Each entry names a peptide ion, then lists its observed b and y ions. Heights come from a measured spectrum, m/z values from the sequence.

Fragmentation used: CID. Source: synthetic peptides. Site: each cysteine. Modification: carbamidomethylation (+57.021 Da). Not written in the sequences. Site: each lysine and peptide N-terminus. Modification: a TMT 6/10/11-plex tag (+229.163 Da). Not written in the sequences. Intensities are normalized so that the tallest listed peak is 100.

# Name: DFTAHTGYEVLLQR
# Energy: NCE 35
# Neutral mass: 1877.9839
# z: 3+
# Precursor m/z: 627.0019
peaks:
303.178;9 y(2), 345.197;10 b(1)
379.232;2 y(6)(2+), 401.208;49 b(5)(2+)
416.262;25 y(3), 451.732;49 b(6)(2+)
460.764;2 y(7)(2+), 480.243;33 b(7)(2+)
492.266;3 b(2), 529.346;40 y(4)
539.798;7 y(9)(2+), 561.775;32 b(8)(2+)
593.313;17 b(3), 608.328;20 y(10)(2+)
628.414;7 y(5), 664.350;100 b(4)
675.830;45 b(10)(2+), 732.372;34 b(11)(2+)
757.457;47 y(6), 767.904;8 y(13)(2+)
788.914;10 b(12)(2+), 801.409;22 b(5)
852.943;10 b(13)(2+), 902.457;2 b(6)
920.520;29 y(7), 959.478;2 b(7)
977.541;61 y(8), 1078.589;43 y(9)
END

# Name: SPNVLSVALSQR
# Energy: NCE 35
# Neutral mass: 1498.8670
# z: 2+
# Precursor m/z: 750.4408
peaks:
303.178;2 y(2), 317.202;37 b(1)
390.210;7 y(3), 414.255;1 b(2)
486.795;4 y(9)(2+), 503.294;5 y(4)
528.298;11 b(3), 543.817;1 y(10)(2+)
574.331;17 y(5), 592.343;5 y(11)(2+)
627.366;21 b(4), 673.399;6 y(6)
740.450;28 b(5), 760.431;24 y(7)
827.482;15 b(6), 873.515;28 y(8)
926.551;17 b(7), 972.584;8 y(9)
997.588;21 b(8), 1086.627;4 y(10)
1110.672;20 b(9), 1183.679;100 y(11)
1197.704;6 b(10), 1325.763;13 b(11)
END

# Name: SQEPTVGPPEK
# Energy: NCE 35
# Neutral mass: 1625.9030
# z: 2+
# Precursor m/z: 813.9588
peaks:
317.202;6 b(1), 376.276;16 y(1)
445.261;15 b(2), 505.318;2 y(2)
527.311;1 y(8)(2+), 574.303;69 b(3)
602.371;11 y(3), 671.356;3 b(4)
699.424;55 y(4), 756.445;100 y(5)
772.404;18 b(5), 855.514;11 y(6)
871.472;44 b(6), 928.494;38 b(7)
956.561;5 y(7), 1025.547;2 b(8)
1053.614;80 y(8), 1182.657;4 y(9)
1251.642;12 b(10), 1310.715;2 y(10)
END

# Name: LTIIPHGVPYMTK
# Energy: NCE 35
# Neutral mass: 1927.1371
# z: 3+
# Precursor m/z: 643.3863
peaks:
376.276;3 y(1), 434.744;13 y(5)(2+)
444.302;1 b(2), 452.795;21 b(6)(2+)
477.323;7 y(2), 481.305;100 b(7)(2+)
484.278;1 y(6)(2+), 530.839;56 b(8)(2+)
557.386;6 b(3), 579.366;2 b(9)(2+)
608.364;9 y(3), 629.844;3 y(9)(2+)
660.898;4 b(10)(2+), 670.470;34 b(4)
726.418;4 b(11)(2+), 767.523;2 b(5)
771.427;5 y(4), 776.942;1 b(12)(2+)
793.452;1 y(12)(2+), 868.480;94 y(5)
904.582;3 b(6), 961.603;1 b(7)
967.548;2 y(6), 1024.570;5 y(7)
1060.672;7 b(8)
END

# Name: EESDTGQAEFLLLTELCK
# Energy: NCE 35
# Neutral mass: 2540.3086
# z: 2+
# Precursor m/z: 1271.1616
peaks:
359.213;2 b(1), 376.276;6 y(1)
488.255;17 b(2), 536.306;32 y(2)
575.287;11 b(3), 649.390;42 y(3)
690.314;100 b(4), 747.926;3 y(10)(2+)
778.433;29 y(4), 791.362;22 b(5)
847.473;1 y(12)(2+), 848.383;14 b(6)
879.481;83 y(5), 926.508;2 y(14)(2+)
976.442;59 b(7), 984.021;1 y(15)(2+)
992.565;83 y(6), 1047.479;40 b(8)
1092.059;2 y(17)(2+), 1105.649;66 y(7)
1176.522;69 b(9), 1218.733;44 y(8)
1323.590;51 b(10), 1365.801;46 y(9)
1436.674;55 b(11), 1494.844;30 y(10)
1549.758;62 b(12), 1565.881;34 y(11)
1662.842;32 b(13), 1693.940;7 y(12)
1750.961;17 y(13), 1763.890;9 b(14)
1852.009;38 y(14), 1892.933;11 b(15)
1967.036;6 y(15)
END

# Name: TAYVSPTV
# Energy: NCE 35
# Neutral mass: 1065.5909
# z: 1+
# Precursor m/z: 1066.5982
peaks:
331.218;6 b(1), 402.255;20 b(2)
403.219;1 y(4), 565.318;74 b(3)
664.387;89 b(4), 751.419;100 b(5)
848.472;2 b(6), 949.519;17 b(7)
END

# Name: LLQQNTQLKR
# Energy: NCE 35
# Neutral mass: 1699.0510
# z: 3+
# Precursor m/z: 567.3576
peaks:
175.119;7 y(1), 266.692;1 y(2)(2+)
323.234;2 y(3)(2+), 343.254;20 b(1)
387.263;5 y(4)(2+), 437.787;8 y(5)(2+)
456.338;27 b(2), 494.809;6 y(6)(2+)
532.377;3 y(2), 558.838;6 y(7)(2+)
584.397;23 b(3), 622.867;20 y(8)(2+)
645.461;2 y(3), 712.456;14 b(4)
763.477;52 b(9)(2+), 773.519;100 y(4)
826.498;8 b(5), 874.567;2 y(5)
927.546;3 b(6), 988.610;2 y(6)
1055.605;2 b(7), 1116.669;1 y(7)
1168.689;2 b(8)
END

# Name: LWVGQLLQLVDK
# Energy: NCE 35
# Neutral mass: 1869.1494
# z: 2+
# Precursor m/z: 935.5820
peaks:
343.254;35 b(1), 376.276;100 y(1)
491.303;35 y(2), 529.334;63 b(2)
590.371;34 y(3), 628.402;57 b(3)
685.423;19 b(4), 703.455;40 y(4)
764.458;3 y(11)(2+), 813.482;60 b(5)
831.514;34 y(5), 926.566;47 b(6)
944.598;36 y(6), 1039.650;47 b(7)
1057.682;34 y(7), 1167.709;44 b(8)
1185.740;13 y(8), 1242.762;98 y(9)
1280.793;36 b(9), 1341.830;44 y(10)
1379.861;33 b(10), 1494.888;92 b(11)
1527.910;48 y(11)
END

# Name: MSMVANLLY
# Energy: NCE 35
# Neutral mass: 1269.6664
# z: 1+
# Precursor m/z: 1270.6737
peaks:
361.211;1 b(1), 448.243;6 b(2)
579.283;16 b(3), 678.352;26 b(4)
749.389;24 b(5), 863.432;57 b(6)
976.516;100 b(7), 1089.600;89 b(8)
END